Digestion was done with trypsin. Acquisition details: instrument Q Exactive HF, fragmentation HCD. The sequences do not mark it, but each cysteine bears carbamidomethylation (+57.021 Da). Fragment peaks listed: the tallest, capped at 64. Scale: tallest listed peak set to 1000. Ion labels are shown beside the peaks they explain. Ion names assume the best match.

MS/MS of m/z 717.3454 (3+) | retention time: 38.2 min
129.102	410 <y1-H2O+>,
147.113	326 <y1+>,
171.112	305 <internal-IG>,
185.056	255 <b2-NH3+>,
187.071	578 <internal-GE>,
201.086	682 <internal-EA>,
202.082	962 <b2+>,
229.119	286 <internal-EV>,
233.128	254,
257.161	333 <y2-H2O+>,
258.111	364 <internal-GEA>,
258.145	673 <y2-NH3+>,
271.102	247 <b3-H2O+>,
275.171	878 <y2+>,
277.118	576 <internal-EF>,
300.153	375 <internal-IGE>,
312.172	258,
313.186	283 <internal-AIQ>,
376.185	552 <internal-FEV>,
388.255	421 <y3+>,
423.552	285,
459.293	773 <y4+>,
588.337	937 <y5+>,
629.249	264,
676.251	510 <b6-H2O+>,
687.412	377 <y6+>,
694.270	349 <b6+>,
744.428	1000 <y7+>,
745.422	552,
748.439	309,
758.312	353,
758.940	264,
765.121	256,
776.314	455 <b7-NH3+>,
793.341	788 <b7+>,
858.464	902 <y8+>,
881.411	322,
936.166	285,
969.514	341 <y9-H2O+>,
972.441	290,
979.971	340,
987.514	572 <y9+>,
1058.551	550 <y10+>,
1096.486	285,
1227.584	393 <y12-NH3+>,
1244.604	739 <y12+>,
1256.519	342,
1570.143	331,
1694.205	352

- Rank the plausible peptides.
  SNSEFEVIGEAENGVEAIQK (prob. 99%)

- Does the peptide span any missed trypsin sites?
  Missed cleavages: none.

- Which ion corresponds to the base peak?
  That's y7+ at m/z 744.428, in other words the last 7 residues (GVEAIQK), charge 1+.

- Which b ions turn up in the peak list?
  b2, b6 and b7.